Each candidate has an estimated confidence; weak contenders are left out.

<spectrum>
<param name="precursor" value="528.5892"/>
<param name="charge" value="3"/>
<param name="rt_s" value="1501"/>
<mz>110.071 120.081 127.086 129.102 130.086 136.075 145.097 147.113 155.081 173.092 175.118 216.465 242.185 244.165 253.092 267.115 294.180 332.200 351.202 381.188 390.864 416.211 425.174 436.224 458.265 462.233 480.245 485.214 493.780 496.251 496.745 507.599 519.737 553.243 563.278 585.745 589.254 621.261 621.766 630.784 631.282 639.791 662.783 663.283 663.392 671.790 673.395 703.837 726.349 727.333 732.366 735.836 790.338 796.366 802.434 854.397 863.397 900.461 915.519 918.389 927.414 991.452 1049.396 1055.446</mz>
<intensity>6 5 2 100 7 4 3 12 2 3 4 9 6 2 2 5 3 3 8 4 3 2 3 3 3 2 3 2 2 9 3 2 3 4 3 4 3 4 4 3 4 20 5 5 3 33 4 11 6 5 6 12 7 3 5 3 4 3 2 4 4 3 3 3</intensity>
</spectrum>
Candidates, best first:
#1 IKTADHQYM[Oxidation]EGFK | 99%
PTMs: oxidation on M9
Elemental formula: C70H106N18O22S
Mass error: +0.5 ppm
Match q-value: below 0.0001
Protein: Hsp90 co-chaperone Cdc37 (Cdc37, Q61081)
Protein positions: 242-254
Organism: Mus musculus
Residues the ladder does not order: Y8-M9
Peaks accounted for: 129.102 y1-H2O; 671.790 y11++; 639.791 y11-CH4SO++; 147.113 y1; 735.836 y12++; 703.837 y12-CH4SO++; 351.202 y3; 790.338 y6; 130.086 y1-NH3; 110.071 Imm-H; 242.185 b2; 663.283 y11-NH3++; 727.333 y12-NH3++; 120.081 Imm-F; 662.783 y11-H2O++; 918.389 y7; 585.745 y9++; 136.075 Imm-Y; 621.766 y10++ isotope; 621.261 y10++; 854.397 y7-CH4SO; 1055.446 y8; 294.180 y2; 563.278 y5-CH4SO; 425.174 int TADH; 480.245 y4; 416.211 int KTAD; 462.233 y4-H2O

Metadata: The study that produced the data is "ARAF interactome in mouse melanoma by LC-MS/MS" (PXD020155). Organism of origin: Mus musculus. Sample conditions: strain: NRAS-mutated mouse melanoma cells; material: cultured melanoma cells; medium: HAM F-12 with 10% fetal bovine serum; extract: anti-ARAF immunoprecipitation, on-bead tryptic digest. The proteins were cleaved with trypsin. Acquisition: HCD on Q Exactive HF-X.